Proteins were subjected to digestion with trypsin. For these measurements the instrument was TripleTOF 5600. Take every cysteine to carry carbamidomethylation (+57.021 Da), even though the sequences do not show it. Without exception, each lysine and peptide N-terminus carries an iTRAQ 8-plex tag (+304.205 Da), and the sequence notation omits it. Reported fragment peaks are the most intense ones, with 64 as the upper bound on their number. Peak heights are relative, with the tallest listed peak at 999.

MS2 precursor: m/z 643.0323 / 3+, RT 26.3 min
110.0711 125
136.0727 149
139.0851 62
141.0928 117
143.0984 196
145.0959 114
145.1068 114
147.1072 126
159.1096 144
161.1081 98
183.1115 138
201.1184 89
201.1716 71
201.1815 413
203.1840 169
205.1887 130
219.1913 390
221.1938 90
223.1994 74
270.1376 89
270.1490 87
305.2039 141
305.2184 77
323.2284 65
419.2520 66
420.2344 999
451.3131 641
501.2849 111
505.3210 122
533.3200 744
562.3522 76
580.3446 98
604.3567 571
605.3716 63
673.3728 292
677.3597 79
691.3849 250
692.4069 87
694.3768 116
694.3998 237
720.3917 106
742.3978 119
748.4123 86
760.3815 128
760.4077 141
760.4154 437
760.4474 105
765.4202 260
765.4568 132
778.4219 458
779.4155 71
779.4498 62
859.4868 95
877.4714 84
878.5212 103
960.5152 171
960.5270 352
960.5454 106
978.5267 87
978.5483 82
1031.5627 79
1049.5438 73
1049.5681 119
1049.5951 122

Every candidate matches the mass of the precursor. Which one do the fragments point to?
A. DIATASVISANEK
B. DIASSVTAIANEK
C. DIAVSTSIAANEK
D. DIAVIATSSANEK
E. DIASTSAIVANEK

Option B.

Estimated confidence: 99%
Explained peaks: 420.2344: b1, 533.3200: b2, 451.3131: y1, 604.3567: b3, 778.4219: b5, 760.4154: b5-H2O, 960.5270: b7-H2O, 673.3728: b4-H2O, 691.3849: b4, 694.3998: y3, 505.3210: a2, 1049.5681: b8, 878.5212: y5, 859.4868: b6-H2O, 748.4123: y4-NH3, 877.4714: b6, 978.5483: b7, 1031.5627: b8-H2O, 677.3597: y3-NH3, 562.3522: y2-H2O